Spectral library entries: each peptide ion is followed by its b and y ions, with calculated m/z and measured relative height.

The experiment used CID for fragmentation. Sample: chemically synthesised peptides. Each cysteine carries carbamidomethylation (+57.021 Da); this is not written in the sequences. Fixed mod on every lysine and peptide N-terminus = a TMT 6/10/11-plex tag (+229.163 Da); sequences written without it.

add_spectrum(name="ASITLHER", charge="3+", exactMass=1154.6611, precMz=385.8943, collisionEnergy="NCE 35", peaks=[(175.119, 15, "y1+"), (221.114, 41, "y3++"), (277.656, 23, "y4++"), (301.207, 18, "b1+"), (304.162, 30, "y2+"), (328.180, 28, "y5++"), (388.239, 2, "b2+"), (426.761, 11, "b6++"), (428.238, 4, "y7++"), (441.220, 100, "y3+"), (491.282, 15, "b7++"), (501.323, 60, "b3+"), (554.305, 40, "y4+"), (602.371, 45, "b4+"), (655.352, 13, "y5+"), (715.455, 17, "b5+")])

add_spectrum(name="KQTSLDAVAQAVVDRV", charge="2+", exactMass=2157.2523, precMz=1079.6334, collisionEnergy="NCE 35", peaks=[(488.283, 2, "y4+"), (571.812, 1, "y11++"), (587.428, 17, "b1+"), (628.354, 1, "y12++"), (651.395, 9, "b8++"), (658.388, 3, "y6+"), (686.914, 8, "b9++"), (715.487, 10, "b2+"), (750.943, 12, "b10++"), (786.447, 21, "y7+"), (816.534, 9, "b3+"), (835.996, 6, "b12++"), (857.484, 14, "y8+"), (885.530, 6, "b13++"), (903.566, 7, "b4+"), (943.043, 6, "b14++"), (956.552, 7, "y9+"), (1016.650, 12, "b5+"), (1021.094, 37, "b15++"), (1027.589, 100, "y10+"), (1131.677, 87, "b6+"), (1142.616, 9, "y11+"), (1202.714, 9, "b7+"), (1255.700, 5, "y12+"), (1301.783, 13, "b8+"), (1342.733, 9, "y13+"), (1372.820, 9, "b9+"), (1443.780, 8, "y14+"), (1500.879, 6, "b10+"), (1571.916, 11, "b11+"), (1670.984, 6, "b12+"), (1770.053, 2, "b13+"), (1885.079, 22, "b14+")])

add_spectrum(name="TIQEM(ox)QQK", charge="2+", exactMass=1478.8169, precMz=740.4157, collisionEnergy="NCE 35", peaks=[(331.218, 50, "b1+"), (376.276, 50, "y1+"), (444.302, 50, "b2+"), (572.361, 50, "b3+"), (701.403, 100, "b4+"), (1036.529, 100, "y6+")])